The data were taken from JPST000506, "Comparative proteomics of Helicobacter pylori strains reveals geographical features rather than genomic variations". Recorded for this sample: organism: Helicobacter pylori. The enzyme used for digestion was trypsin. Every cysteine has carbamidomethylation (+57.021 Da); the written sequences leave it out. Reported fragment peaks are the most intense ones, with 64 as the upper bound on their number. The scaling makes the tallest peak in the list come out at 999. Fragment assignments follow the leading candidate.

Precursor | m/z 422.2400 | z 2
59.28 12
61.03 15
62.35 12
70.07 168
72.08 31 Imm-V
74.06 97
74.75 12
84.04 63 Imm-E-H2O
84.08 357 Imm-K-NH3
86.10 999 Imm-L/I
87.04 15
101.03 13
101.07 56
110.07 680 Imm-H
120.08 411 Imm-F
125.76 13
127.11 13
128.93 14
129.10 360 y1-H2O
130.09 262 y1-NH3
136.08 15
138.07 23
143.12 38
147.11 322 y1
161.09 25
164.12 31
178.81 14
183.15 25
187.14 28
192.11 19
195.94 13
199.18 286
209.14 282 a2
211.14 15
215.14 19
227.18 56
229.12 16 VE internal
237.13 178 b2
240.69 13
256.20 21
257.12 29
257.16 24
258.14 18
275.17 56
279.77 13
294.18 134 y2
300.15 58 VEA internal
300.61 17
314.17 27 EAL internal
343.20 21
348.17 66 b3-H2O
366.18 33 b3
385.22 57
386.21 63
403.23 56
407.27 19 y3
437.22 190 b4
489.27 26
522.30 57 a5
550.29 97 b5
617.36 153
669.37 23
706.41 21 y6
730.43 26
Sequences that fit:
* HVEALFK (confident, 99%)
Chemical formula: C40H62N10O10
Calculated monoisotopic mass: 842.4650 Da
Precursor error: +0.5 ppm
Explained intensity: 74%
Cleavages seen: 6 of 6
Order not fixed by the main ion series: none